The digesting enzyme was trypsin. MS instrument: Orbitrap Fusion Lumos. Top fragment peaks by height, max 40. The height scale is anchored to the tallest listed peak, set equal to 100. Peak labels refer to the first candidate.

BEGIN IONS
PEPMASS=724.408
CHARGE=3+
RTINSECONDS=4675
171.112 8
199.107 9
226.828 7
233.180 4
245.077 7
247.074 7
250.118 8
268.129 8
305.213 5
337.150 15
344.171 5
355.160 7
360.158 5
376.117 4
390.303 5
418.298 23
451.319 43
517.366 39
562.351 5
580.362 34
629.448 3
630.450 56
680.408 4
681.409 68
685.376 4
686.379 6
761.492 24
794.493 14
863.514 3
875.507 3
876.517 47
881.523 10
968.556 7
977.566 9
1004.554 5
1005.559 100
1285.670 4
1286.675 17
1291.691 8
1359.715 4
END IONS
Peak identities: 451.319 y1, 580.362 y2, 681.409 y3, 794.493 y4, 881.523 y5, 968.556 y6, 418.298 b1, 517.366 b2, 630.450 b3, 761.492 b4, 876.517 b5, 1005.559 b6, 562.351 y2-H2O, 863.514 y5-H2O, 1359.715 b10-H2O, 390.303 a1, 977.566 a6, 171.112 int(PT-CO), 199.107 int(PT), 245.077 int(DE), 247.074 int(MD), 360.158 int(IMD), 376.117 int(MDE), 305.213 tag ion
Peptide: (tmtpro)-IVIMDEPTSSLTEK(tmtpro), probability 99%
Chemical formula: C83[13C]14H165N17[15N]4O31S; Monoisotopic mass: 2170.2052 Da; Measured neutral mass: 2170.202 Da; Order not shown by the fragments: P7-T8